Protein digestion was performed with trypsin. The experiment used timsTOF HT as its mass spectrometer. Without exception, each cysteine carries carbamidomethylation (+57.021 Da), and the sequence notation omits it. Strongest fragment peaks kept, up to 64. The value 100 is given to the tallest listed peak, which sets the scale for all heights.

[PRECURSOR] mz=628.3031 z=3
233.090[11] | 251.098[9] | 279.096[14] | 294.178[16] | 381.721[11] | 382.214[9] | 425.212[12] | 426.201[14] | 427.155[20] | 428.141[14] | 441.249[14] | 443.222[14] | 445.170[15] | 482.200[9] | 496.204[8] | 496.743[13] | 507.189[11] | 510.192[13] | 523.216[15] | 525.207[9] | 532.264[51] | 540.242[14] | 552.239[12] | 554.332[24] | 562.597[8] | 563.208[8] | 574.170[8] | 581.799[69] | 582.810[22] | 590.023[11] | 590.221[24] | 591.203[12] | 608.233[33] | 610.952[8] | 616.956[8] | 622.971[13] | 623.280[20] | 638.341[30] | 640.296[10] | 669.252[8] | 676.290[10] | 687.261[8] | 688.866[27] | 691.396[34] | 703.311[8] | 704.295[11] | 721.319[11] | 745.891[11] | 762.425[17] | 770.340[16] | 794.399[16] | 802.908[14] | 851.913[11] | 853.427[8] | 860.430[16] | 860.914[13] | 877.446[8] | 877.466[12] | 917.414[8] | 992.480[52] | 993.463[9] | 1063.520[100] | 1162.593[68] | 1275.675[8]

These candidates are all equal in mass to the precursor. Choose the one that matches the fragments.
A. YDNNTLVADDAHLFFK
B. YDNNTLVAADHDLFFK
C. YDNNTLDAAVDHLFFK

YDNNTLVADDAHLFFK, candidate A.

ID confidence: confident, 99%
Peak annotations: 251.10 a2 | 279.10 b2 | 294.18 y2 | 381.72 y6 2+ | 441.25 y3 | 445.17 int DNNT | 496.74 y8 2+ | 507.19 b4 | 532.26 y9 2+ | 554.33 y4 | 581.80 y10 2+ | 590.22 b5-H2O | 591.20 b5-NH3 | 608.23 b5 | 638.34 y11 2+ | 688.87 y12 2+ | 691.40 y5 | 703.31 b6-H2O | 704.30 b6-NH3 | 721.32 b6 | 745.89 y13 2+ | 762.43 y6 | 794.40 y14-NH3 2+ | 802.91 y14 2+ | 851.91 y15-NH3 2+ | 860.43 y15 2+ | 877.47 y7 | 992.48 y8 | 1063.52 y9 | 1162.59 y10 | 1275.68 y11